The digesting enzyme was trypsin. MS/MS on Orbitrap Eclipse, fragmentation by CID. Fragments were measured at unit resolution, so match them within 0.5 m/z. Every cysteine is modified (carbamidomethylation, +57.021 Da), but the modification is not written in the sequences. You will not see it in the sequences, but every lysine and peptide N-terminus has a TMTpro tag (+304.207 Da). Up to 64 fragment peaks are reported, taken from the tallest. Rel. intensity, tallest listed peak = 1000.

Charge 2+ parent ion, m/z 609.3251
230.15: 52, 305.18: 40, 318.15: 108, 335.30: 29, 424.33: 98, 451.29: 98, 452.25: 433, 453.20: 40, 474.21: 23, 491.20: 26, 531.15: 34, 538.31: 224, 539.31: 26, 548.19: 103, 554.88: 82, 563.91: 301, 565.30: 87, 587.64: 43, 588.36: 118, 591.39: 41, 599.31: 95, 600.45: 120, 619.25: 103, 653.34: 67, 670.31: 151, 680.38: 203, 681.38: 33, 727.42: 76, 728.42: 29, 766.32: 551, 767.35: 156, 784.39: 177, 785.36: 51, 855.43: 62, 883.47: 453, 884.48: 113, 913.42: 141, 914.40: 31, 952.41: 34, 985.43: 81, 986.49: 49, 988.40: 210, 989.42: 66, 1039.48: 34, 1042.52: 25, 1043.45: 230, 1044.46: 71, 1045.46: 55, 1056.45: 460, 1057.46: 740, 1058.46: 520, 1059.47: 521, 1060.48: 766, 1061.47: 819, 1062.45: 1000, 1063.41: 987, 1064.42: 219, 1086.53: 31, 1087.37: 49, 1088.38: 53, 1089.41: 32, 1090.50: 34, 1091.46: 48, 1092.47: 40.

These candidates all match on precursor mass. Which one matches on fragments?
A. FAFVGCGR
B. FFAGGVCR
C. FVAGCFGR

B. Number of matched b and y ions: 6 for A, 12 for B and 5 for C.

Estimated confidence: 99%
Fragment annotation: y2-NH3 = 318.15, a1 = 424.33, b1 = 452.25, b1 iso1 = 453.20, y4-NH3 = 474.21, y4 = 491.20, y5-NH3 = 531.15, y5 = 548.19, b2 = 599.31, prec-H2O++ = 600.45, y6 = 619.25, b3-NH3 = 653.34, b3 = 670.31, b4 = 727.42, b4 iso1 = 728.42, y7 = 766.32, y7 iso1 = 767.35, b5 = 784.39, b5 iso1 = 785.36, a6 = 855.43, b6 = 883.47, b6 iso1 = 884.48, b7 = 1043.45, b7 iso1 = 1044.46